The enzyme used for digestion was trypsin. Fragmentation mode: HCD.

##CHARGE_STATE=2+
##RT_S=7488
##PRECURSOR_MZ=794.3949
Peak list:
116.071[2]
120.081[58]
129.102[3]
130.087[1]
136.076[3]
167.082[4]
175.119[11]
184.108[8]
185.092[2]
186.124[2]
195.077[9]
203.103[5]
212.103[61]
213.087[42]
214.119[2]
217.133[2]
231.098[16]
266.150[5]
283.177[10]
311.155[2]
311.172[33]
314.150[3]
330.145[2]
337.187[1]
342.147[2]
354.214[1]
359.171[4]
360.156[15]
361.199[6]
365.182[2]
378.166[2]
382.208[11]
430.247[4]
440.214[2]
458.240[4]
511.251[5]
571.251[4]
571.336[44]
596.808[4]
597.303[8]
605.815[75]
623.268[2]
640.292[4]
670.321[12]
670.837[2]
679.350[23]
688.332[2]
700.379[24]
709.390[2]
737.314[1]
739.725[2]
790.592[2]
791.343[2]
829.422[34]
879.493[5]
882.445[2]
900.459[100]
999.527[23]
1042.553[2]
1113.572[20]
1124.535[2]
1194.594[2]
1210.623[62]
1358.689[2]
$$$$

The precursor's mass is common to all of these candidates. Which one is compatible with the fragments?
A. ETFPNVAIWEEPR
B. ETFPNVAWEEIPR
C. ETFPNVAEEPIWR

Option: C; peptide: ETFPNVAEEPIWR.

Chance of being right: 0.99
Fragment matches: imm(F) (120.081), y1+ (175.119), PN-CO internal (184.108), NV-CO internal (186.124), a2+ (203.103), PN internal (212.103), b2-H2O+ (213.087), NV internal (214.119), b2+ (231.098), PNV internal (311.172), FPN internal (359.171), b3-H2O+ (360.156), y2+ (361.199), b3+ (378.166), PNVA internal (382.208), FPNV internal (458.240), PNVAE internal (511.251), b5-H2O+ (571.251), y4+ (571.336), y10-H2O++ (596.808), y10-NH3++ (597.303), y10++ (605.815), PNVAEE internal (640.292), b6-H2O+ (670.321), y11-NH3++ (670.837), y11++ (679.350), b6+ (688.332), y5+ (700.379), y6+ (829.422), y7-H2O+ (882.445), y7+ (900.459), y8+ (999.527), y9+ (1113.572), y10+ (1210.623)